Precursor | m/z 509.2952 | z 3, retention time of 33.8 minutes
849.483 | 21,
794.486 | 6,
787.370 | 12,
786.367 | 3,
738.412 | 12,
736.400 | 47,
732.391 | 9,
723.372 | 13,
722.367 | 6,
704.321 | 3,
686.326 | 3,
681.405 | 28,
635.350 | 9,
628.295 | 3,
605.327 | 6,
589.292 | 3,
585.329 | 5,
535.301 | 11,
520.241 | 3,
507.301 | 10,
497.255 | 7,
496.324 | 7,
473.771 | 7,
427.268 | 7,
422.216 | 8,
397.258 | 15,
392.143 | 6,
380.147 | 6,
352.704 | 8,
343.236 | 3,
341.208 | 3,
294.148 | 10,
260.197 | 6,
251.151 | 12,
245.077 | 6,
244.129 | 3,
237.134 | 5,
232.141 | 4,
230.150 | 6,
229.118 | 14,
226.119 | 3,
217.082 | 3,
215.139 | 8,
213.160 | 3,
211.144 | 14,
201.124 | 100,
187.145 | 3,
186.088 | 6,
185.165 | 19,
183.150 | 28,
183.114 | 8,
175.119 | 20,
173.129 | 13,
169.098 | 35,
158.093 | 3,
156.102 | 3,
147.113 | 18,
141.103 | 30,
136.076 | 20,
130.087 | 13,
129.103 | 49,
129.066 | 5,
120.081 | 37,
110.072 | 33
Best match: VLKDEFLGQVHLK (very high)
Mods: none
Formula: C71H116N18O19
Calculated monoisotopic mass: 1524.8664 Da
Cleavages seen: 8 of 12
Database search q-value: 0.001
Protein: Calpain-5 (Capn5, O08688)
Protein positions: 586-598
Measured neutral mass: 1524.864 Da
Stretches of unproven order: V1-L2, K3-E5, G8-Q9
Peak labels:
129.103 y1-H2O
120.081 Imm-F
110.072 Imm-H
681.405 y6
185.165 a2
147.113 y1
397.258 y3
130.087 y1-NH3
732.391 b6
422.216 GQVH internal
496.324 y4
260.197 y2
794.486 y7
392.143 DEF internal
585.329 b5
341.208 y6 2+
520.241 KDEF internal
213.160 b2

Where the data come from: The sample under study is from Mus musculus. EVs isolated from conditioned media of GAN-KP cells; proteins analysed by LC-MS/MS on a Q Exactive and searched against SwissProt Mus musculus. Recorded for this sample: strain: GAN-KP gastric cancer cells; material: extracellular vesicles from conditioned medium. Digestion protease: trypsin. Recorded on Q Exactive.